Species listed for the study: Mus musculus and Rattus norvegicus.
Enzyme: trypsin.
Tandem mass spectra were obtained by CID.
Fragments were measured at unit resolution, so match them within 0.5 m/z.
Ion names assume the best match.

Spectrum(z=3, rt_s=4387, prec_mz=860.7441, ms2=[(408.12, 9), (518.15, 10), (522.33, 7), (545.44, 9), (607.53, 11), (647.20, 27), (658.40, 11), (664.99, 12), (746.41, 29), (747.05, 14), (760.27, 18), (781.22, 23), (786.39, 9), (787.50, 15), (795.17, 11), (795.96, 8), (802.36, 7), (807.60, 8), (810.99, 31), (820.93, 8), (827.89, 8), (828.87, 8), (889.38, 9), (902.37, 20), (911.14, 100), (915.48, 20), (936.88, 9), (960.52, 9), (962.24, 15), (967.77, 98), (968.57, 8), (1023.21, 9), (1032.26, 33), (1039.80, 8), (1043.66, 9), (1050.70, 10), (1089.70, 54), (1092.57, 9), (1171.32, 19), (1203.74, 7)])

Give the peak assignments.
518.15 -> b_4 | 522.33 -> y_8^2 | 545.44 -> y_4 or b_9^2 | 607.53 -> y_10^2 | 647.20 -> b_5 | 658.40 -> y_5 | 664.99 -> y_11^2 | 746.41 -> y_12^2 | 760.27 -> b_6 | 781.22 -> y_19^3 | 787.50 -> y_6 | 810.99 -> y_13^2 | 889.38 -> b_7 | 911.14 -> y_15^2 | 915.48 -> y_7 | 960.52 -> b_8 | 962.24 -> b_16^2 | 967.77 -> y_16^2 | 1023.21 -> y_17-H2O^2 | 1032.26 -> y_17^2 | 1043.66 -> y_8 | 1089.70 -> y_18^2 | 1171.32 -> y_19^2 | 1203.74 -> b_20^2

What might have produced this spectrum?
(-17.03)-QQYDELEAEYDGLKQELEQLR, 99%

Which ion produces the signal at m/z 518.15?
That's b_4 at m/z 518.15, in other words the first 4 residues (QQYD), charge 1+.

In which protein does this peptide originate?
Protein bicaudal D homolog 1 (Bicd1, Q8BR07, Mus musculus), residues 50 to 70.

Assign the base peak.
m/z 911.14 is assigned as y_15^2, that is, the last 15 residues (EAEYDGLKQELEQLR), charge 2+.